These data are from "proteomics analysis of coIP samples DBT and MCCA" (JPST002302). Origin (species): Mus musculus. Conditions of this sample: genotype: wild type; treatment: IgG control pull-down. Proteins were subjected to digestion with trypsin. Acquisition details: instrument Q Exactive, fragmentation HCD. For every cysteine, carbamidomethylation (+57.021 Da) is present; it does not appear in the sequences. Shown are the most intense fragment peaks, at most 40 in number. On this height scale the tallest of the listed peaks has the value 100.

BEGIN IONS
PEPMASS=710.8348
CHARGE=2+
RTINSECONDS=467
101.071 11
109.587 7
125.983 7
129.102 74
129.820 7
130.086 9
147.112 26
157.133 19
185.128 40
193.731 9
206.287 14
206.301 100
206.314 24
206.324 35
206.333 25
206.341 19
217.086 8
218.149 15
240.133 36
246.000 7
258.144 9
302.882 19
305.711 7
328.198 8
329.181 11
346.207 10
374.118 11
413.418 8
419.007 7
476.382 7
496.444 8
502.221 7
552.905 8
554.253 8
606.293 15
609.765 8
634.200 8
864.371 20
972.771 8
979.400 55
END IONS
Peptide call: LAEKDEEMEQAK, almost certain, 99%
Modifications: none; Formula: C58H97N15O24S; Calculated mass: 1419.6552 Da; Mass error: -0.1 ppm; Bonds covered: 8 of 11; Stretches of unproven order: L1-A2, M8-E9
Assignments: 147.112 -> y1, 218.149 -> y2, 346.207 -> y3, 606.293 -> y5, 864.371 -> y7, 979.400 -> y8, 554.253 -> y9++, 185.128 -> b2, 129.102 -> y1-H2O, 130.086 -> y1-NH3, 328.198 -> y3-H2O, 329.181 -> y3-NH3, 609.765 -> y10-H2O++, 157.133 -> a2, 374.118 -> int DEE, 101.071 -> immonium Q